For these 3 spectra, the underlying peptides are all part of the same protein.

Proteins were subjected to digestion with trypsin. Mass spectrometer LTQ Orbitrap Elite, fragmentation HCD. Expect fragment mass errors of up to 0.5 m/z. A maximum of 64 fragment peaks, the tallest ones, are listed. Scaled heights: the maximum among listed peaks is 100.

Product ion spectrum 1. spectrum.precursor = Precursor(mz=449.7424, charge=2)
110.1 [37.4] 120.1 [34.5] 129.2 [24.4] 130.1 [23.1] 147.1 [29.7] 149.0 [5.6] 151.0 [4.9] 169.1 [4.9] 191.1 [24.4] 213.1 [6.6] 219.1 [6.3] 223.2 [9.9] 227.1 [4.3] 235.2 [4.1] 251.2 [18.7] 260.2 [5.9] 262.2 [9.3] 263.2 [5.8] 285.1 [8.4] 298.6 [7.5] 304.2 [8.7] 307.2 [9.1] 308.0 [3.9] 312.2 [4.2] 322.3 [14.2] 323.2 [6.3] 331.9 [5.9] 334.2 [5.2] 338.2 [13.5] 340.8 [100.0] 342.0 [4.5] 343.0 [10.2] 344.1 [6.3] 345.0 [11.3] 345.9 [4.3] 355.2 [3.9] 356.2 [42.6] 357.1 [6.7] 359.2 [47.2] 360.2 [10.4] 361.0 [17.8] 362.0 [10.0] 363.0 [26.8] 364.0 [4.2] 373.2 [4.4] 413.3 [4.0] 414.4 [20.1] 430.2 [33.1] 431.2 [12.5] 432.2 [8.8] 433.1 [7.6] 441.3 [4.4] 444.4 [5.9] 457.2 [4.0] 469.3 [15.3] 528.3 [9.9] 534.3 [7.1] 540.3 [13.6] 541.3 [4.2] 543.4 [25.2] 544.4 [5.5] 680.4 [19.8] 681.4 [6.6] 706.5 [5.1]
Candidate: AFHLAPDK
Estimated probability: 99%
Fragment assignments:
110.1 [37.4] [H immonium] 120.1 [34.5] [F immonium] 129.2 [24.4] [y1-18] 130.1 [23.1] [none] 147.1 [29.7] [y1] 149.0 [5.6] [none] 151.0 [4.9] [none] 169.1 [4.9] [none] 191.1 [24.4] [a2] 213.1 [6.6] [none] 219.1 [6.3] [b2] 223.2 [9.9] [none] 227.1 [4.3] [none] 235.2 [4.1] [none] 251.2 [18.7] [none] 260.2 [5.9] [none] 262.2 [9.3] [y2] 263.2 [5.8] [none] 285.1 [8.4] [none] 298.6 [7.5] [none] 304.2 [8.7] [none] 307.2 [9.1] [none] 308.0 [3.9] [none] 312.2 [4.2] [none] 322.3 [14.2] [none] 323.2 [6.3] [none] 331.9 [5.9] [none] 334.2 [5.2] [none] 338.2 [13.5] [b3-18] 340.8 [100.0] [y6^2] 342.0 [4.5] [none] 343.0 [10.2] [none] 344.1 [6.3] [none] 345.0 [11.3] [none] 345.9 [4.3] [none] 355.2 [3.9] [none] 356.2 [42.6] [b3] 357.1 [6.7] [b3 13C] 359.2 [47.2] [y3] 360.2 [10.4] [y3 13C] 361.0 [17.8] [none] 362.0 [10.0] [none] 363.0 [26.8] [none] 364.0 [4.2] [none] 373.2 [4.4] [none] 413.3 [4.0] [y4-17] 414.4 [20.1] [y7^2] 430.2 [33.1] [y4] 431.2 [12.5] [y4 13C] 432.2 [8.8] [none] 433.1 [7.6] [none] 441.3 [4.4] [none] 444.4 [5.9] [none] 457.2 [4.0] [none] 469.3 [15.3] [b4] 528.3 [9.9] [none] 534.3 [7.1] [none] 540.3 [13.6] [b5] 541.3 [4.2] [b5 13C] 543.4 [25.2] [y5] 544.4 [5.5] [y5 13C] 680.4 [19.8] [y6] 681.4 [6.6] [y6 13C] 706.5 [5.1] [none]

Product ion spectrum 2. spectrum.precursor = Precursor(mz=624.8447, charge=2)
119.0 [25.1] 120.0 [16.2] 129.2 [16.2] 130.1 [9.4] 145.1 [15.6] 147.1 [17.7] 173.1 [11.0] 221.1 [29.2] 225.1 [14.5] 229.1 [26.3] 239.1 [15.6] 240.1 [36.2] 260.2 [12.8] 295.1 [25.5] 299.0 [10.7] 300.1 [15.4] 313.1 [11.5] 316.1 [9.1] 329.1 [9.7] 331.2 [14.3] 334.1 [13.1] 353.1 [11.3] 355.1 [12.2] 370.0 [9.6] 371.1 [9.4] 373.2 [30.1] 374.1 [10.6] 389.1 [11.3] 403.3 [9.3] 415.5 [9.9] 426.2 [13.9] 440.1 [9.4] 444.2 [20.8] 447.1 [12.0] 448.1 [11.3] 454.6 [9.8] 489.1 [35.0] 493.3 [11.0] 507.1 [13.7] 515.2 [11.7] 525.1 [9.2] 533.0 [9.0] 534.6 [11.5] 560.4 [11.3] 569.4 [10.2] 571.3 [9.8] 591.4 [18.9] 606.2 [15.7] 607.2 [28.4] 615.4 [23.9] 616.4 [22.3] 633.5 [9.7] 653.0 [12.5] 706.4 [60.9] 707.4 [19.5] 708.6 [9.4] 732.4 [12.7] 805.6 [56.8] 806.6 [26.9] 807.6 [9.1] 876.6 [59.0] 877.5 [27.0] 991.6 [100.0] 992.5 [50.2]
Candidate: GSIDAVDFALLK
Estimated probability: 99%
Fragment assignments:
119.0 [25.1] [none] 120.0 [16.2] [none] 129.2 [16.2] [y1-18] 130.1 [9.4] [none] 145.1 [15.6] [b2] 147.1 [17.7] [y1] 173.1 [11.0] [none] 221.1 [29.2] [none] 225.1 [14.5] [none] 229.1 [26.3] [none] 239.1 [15.6] [none] 240.1 [36.2] [b3-18] 260.2 [12.8] [y2] 295.1 [25.5] [none] 299.0 [10.7] [none] 300.1 [15.4] [none] 313.1 [11.5] [none] 316.1 [9.1] [none] 329.1 [9.7] [none] 331.2 [14.3] [none] 334.1 [13.1] [none] 353.1 [11.3] [none] 355.1 [12.2] [b4-18] 370.0 [9.6] [none] 371.1 [9.4] [none] 373.2 [30.1] [b4 or y3] 374.1 [10.6] [none] 389.1 [11.3] [none] 403.3 [9.3] [y7^2] 415.5 [9.9] [none] 426.2 [13.9] [b5-18] 440.1 [9.4] [none] 444.2 [20.8] [b5 or y4] 447.1 [12.0] [none] 448.1 [11.3] [none] 454.6 [9.8] [none] 489.1 [35.0] [none] 493.3 [11.0] [none] 507.1 [13.7] [none] 515.2 [11.7] [none] 525.1 [9.2] [none] 533.0 [9.0] [none] 534.6 [11.5] [none] 560.4 [11.3] [none] 569.4 [10.2] [none] 571.3 [9.8] [none] 591.4 [18.9] [y5] 606.2 [15.7] [none] 607.2 [28.4] [none] 615.4 [23.9] [none] 616.4 [22.3] [none] 633.5 [9.7] [none] 653.0 [12.5] [none] 706.4 [60.9] [y6] 707.4 [19.5] [y6 13C] 708.6 [9.4] [none] 732.4 [12.7] [none] 805.6 [56.8] [y7] 806.6 [26.9] [y7 13C] 807.6 [9.1] [none] 876.6 [59.0] [y8] 877.5 [27.0] [y8 13C] 991.6 [100.0] [y9] 992.5 [50.2] [y9 13C]

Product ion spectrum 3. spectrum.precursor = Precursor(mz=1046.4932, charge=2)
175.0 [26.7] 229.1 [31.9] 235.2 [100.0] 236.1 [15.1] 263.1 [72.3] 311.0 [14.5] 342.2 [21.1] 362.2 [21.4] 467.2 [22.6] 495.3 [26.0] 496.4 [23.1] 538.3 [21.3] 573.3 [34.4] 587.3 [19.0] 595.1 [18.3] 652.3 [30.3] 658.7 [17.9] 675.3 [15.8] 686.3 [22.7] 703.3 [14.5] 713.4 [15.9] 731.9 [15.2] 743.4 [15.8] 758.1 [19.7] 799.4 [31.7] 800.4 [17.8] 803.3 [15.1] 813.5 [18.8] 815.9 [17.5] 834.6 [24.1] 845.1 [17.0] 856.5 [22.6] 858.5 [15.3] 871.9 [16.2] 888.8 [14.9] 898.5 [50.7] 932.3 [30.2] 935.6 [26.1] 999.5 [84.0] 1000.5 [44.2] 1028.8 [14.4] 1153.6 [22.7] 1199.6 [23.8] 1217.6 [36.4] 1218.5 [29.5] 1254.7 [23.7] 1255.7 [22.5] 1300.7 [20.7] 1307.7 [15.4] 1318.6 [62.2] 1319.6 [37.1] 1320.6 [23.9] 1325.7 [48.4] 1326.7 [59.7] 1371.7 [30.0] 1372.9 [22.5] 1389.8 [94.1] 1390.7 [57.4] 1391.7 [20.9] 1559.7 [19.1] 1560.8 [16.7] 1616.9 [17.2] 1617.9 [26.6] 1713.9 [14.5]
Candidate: YVVNGGIATW[+31.9898]TVM[+15.9949]NAYER
Estimated probability: 90%
Fragment assignments:
175.0 [26.7] [y1] 229.1 [31.9] [none] 235.2 [100.0] [a2] 236.1 [15.1] [none] 263.1 [72.3] [b2] 311.0 [14.5] [none] 342.2 [21.1] [none] 362.2 [21.4] [b3] 467.2 [22.6] [y3] 495.3 [26.0] [none] 496.4 [23.1] [none] 538.3 [21.3] [y4] 573.3 [34.4] [b6-17] 587.3 [19.0] [none] 595.1 [18.3] [none] 652.3 [30.3] [y5] 658.7 [17.9] [none] 675.3 [15.8] [a7] 686.3 [22.7] [b7-17] 703.3 [14.5] [b7] 713.4 [15.9] [none] 731.9 [15.2] [none] 743.4 [15.8] [none] 758.1 [19.7] [none] 799.4 [31.7] [y6] 800.4 [17.8] [y6 13C] 803.3 [15.1] [none] 813.5 [18.8] [none] 815.9 [17.5] [none] 834.6 [24.1] [none] 845.1 [17.0] [none] 856.5 [22.6] [none] 858.5 [15.3] [b9-17] 871.9 [16.2] [none] 888.8 [14.9] [none] 898.5 [50.7] [y7] 932.3 [30.2] [none] 935.6 [26.1] [none] 999.5 [84.0] [y8] 1000.5 [44.2] [y8 13C] 1028.8 [14.4] [none] 1153.6 [22.7] [none] 1199.6 [23.8] [y9-18] 1217.6 [36.4] [y9] 1218.5 [29.5] [y9 13C] 1254.7 [23.7] [none] 1255.7 [22.5] [none] 1300.7 [20.7] [none] 1307.7 [15.4] [none] 1318.6 [62.2] [y10] 1319.6 [37.1] [y10 13C] 1320.6 [23.9] [none] 1325.7 [48.4] [none] 1326.7 [59.7] [none] 1371.7 [30.0] [none] 1372.9 [22.5] [none] 1389.8 [94.1] [y11] 1390.7 [57.4] [y11 13C] 1391.7 [20.9] [none] 1559.7 [19.1] [y13] 1560.8 [16.7] [y13 13C] 1616.9 [17.2] [y14] 1617.9 [26.6] [none] 1713.9 [14.5] [none]

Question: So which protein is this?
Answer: Glucanase (Ccel_0732, B8I7V4, Ruminiclostridium cellulolyticum).

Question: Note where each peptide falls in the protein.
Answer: AFHLAPDK (167-174), YVVNGGIATWTVMNAYER (382-399), GSIDAVDFALLK (865-876).

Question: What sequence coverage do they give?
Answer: Covered residues: 38/885 (4%).